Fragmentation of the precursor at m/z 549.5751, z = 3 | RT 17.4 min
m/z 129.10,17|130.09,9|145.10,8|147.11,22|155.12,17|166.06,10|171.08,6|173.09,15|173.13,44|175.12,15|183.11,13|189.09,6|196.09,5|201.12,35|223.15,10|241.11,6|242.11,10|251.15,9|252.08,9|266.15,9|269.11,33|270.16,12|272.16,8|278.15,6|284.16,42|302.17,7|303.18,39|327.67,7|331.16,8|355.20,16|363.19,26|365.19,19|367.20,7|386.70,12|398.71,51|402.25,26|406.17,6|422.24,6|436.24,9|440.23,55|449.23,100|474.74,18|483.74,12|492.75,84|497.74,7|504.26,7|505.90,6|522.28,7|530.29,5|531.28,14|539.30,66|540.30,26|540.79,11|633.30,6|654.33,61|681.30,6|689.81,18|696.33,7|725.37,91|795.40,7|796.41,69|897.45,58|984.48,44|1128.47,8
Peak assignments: 129.10 y1-H2O, 130.09 y1-NH3, 147.11 y1, 241.11 a2, 269.11 b2, 367.20 y3, 406.17 b3, 504.26 y4, 505.90 y12³⁺, 633.30 y5, 681.30 y11-NH3²⁺, 689.81 y11²⁺, 1128.47 y9
Matches: {"MHHIDENHEHGYK": "fairly confident, 90%"}
Mods: none; Monoisotopic mass: 1645.7056 Da; Precursor mass error: -1.3 ppm; Intensity explained: 11%; Cleavages seen: 8 of 12; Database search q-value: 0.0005; Protein's organism: Dicentrarchus labrax; Observed mass: 1645.703 Da; Cleavage: one end was not made by the enzyme

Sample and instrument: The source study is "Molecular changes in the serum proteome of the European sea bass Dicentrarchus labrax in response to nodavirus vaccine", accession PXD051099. The sample was obtained from Dicentrarchus labrax. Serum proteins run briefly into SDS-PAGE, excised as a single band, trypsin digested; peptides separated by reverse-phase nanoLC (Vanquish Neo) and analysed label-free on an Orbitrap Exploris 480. Sample conditions: material: blood serum. Digestion of the proteins employed trypsin. The measurements were made on Orbitrap Exploris 480.